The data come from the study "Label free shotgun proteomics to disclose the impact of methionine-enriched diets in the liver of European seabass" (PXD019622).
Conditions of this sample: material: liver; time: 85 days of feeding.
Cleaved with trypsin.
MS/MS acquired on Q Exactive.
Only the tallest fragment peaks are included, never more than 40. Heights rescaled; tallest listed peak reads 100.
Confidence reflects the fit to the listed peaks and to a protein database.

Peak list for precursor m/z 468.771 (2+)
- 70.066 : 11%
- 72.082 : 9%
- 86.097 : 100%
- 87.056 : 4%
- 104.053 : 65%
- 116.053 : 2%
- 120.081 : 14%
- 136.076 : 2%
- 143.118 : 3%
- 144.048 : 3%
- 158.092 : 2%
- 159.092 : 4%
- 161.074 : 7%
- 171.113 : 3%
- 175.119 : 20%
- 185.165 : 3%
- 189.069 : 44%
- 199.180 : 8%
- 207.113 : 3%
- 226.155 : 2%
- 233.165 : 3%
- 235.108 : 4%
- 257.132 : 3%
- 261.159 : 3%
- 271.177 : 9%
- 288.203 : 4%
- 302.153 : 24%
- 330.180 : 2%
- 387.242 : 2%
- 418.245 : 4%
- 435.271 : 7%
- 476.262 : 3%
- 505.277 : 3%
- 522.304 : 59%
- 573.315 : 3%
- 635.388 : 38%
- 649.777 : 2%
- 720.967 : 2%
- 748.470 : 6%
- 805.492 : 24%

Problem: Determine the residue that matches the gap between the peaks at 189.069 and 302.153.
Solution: Here the gap is 113.084, a match for leucine or isoleucine (L/I) with its residue mass of 113.084.

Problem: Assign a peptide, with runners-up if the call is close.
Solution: MGLLSFLR [firm]

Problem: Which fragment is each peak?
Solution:
y1 +R	175.119
y2 +L	288.203
y3 +F	435.271
y4 +S	522.304
y5 +L	635.388
y6 +L	748.470
y7 +G	805.492
b2 +MG	189.069
b3 +L	302.153
y1-NH3	158.092
y2-NH3	271.177
y3-NH3	418.245
y4-NH3	505.277
a2	161.074
int(GL-CO)	143.118
int(GL)	171.113
int(SF-CO)	207.113
int(FL-CO)	233.165
int(SF)	235.108
int(FL)	261.159
immonium L/I	86.097
immonium M	104.053
immonium F	120.081

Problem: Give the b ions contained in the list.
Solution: b2 and b3.

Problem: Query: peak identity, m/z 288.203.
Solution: The peak at m/z 288.203 comes from y2, that is, the last 2 residues (LR), charge 1+.

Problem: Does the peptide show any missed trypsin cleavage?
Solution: The peptide contains none.

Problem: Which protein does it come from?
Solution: Peroxiredoxin-like 2A (DLA_Ib05040, E6ZHX8), residues 141 to 148; number of other genes with the same peptide: 2.